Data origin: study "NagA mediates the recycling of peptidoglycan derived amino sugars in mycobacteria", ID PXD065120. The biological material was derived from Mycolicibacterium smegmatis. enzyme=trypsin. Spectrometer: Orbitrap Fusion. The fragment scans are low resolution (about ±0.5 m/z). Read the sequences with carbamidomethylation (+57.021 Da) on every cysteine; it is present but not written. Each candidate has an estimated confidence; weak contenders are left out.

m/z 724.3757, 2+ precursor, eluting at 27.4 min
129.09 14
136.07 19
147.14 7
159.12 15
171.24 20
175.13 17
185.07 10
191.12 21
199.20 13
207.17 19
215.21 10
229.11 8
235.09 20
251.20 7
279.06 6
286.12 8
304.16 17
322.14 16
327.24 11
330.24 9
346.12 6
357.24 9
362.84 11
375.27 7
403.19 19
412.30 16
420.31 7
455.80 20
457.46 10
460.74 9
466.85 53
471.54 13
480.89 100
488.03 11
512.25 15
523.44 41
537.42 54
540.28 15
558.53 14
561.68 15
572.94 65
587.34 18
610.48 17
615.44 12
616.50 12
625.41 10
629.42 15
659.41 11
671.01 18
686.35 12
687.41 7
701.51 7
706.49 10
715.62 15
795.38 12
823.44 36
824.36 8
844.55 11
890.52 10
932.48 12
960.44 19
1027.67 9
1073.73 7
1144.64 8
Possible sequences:
* YASVHGAHHIALTA [firm]
Elemental formula: C65H98N20O18; Error: +0.0 ppm; Backbone bonds with an ion: 10 of 13; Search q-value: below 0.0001; Organism: Mycolicibacterium smegmatis; Observed mass: 1446.737 Da; Residues whose order the peaks leave open: Y1-A2, G6-A7, T13-A14
Matched peaks:
191.12,y2
207.17,a2
235.09,b2
304.16,y3 or b3-H2O
322.14,b3
357.24,y4-H2O
375.27,y4
403.19,b4-H2O
412.30,b8^2
480.89,b9^2
537.42,b10^2
540.28,b5-H2O
572.94,b11^2
587.34,a6
625.41,y6
686.35,b7
715.62,precursor-H2O^2
795.38,a8
823.44,b8
824.36,b8 M+1
890.52,y9
932.48,a9
960.44,b9
1027.67,y10
1144.64,b11